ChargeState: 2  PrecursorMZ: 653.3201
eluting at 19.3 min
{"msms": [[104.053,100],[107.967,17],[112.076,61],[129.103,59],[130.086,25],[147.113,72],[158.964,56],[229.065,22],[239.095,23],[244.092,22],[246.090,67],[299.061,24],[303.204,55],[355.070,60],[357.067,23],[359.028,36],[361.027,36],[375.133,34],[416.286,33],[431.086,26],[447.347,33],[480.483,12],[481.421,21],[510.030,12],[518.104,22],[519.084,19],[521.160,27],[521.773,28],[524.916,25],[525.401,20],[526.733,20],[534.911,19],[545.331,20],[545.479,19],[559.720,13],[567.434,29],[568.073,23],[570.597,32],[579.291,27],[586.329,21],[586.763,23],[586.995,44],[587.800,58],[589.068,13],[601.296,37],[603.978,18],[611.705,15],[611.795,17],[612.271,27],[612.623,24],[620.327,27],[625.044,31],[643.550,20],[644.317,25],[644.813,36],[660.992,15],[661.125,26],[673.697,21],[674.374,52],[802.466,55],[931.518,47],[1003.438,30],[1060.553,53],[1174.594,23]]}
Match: MNEEKEELK[Formyl]K 90%
PTMs: formylation on K9
Theoretical neutral mass: 1304.6282 Da
Share of listed intensity explained: 44%
Cleavages seen: 9 of 9
Source protein: TNFAIP3-interacting protein 1 (TNIP1, Q15025)
Position in protein: 483-492
Neutral mass: 1304.626 Da
Order taken from the database: none
Fragment annotation: 104.053 -> immonium M | 147.113 -> y1 | 246.090 -> b2 | 129.103 -> y1-H2O | 587.800 -> y9²⁺ | 802.466 -> y6 | 303.204 -> y2 | 1060.553 -> y8 | 674.374 -> y5 | 644.813 -> parent-NH3²⁺ | 375.133 -> b3 | 416.286 -> y3 | 1003.438 -> b8 | 521.773 -> y8-H2O²⁺ | 579.291 -> y9-NH3²⁺ | 644.317 -> parent-H2O²⁺ | 130.086 -> y1-NH3 | 1174.594 -> y9 | 229.065 -> b2-NH3 | 244.092 -> int. NE | 545.331 -> y4

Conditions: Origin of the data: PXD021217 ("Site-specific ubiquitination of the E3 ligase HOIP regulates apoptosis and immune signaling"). The biological source of the sample is Homo sapiens. Conditions of this sample: strain: HEK293T; material: cells; extract: GST-linear TUBE pulldown, in-gel tryptic digest. Protein cleavage by trypsin. For these measurements the instrument was Q Exactive and fragmentation was done by HCD.